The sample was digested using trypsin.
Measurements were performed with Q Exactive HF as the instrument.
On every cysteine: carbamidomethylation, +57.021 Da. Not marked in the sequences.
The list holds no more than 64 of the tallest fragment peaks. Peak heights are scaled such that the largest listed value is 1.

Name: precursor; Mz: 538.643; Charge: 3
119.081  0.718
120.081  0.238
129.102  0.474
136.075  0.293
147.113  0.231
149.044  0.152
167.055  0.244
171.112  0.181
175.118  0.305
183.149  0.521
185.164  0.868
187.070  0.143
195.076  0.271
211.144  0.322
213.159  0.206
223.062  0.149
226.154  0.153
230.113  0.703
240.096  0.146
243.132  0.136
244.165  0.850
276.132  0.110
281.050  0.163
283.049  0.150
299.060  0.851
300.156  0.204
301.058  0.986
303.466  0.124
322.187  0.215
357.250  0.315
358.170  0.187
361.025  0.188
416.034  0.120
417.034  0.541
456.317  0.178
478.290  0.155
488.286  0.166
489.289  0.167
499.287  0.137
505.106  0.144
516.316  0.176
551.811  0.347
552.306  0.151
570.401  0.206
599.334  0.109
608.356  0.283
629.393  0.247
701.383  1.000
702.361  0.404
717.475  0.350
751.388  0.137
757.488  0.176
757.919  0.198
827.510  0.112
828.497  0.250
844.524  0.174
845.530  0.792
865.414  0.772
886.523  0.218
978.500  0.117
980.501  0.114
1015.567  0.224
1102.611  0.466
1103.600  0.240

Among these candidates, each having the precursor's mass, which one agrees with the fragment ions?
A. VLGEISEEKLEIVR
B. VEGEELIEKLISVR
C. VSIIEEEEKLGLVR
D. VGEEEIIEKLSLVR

A
Looking at matched b and y ions, we get 13 for A, 3 for B, 2 for C and 3 for D.

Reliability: very high
Labelled peaks: y1 at 175.118 | a2 at 185.164 | b2 at 213.159 | internal LGE at 300.156 | y4-NH3 at 499.287 | y4 at 516.316 | y9^2 at 551.811 | b6 at 599.334 | y10^2 at 608.356 | y5 at 629.393 | y12^2 at 701.383 | y6 at 757.488 | y13^2 at 757.919 | y7 at 886.523 | y8 at 1015.567 | y9 at 1102.611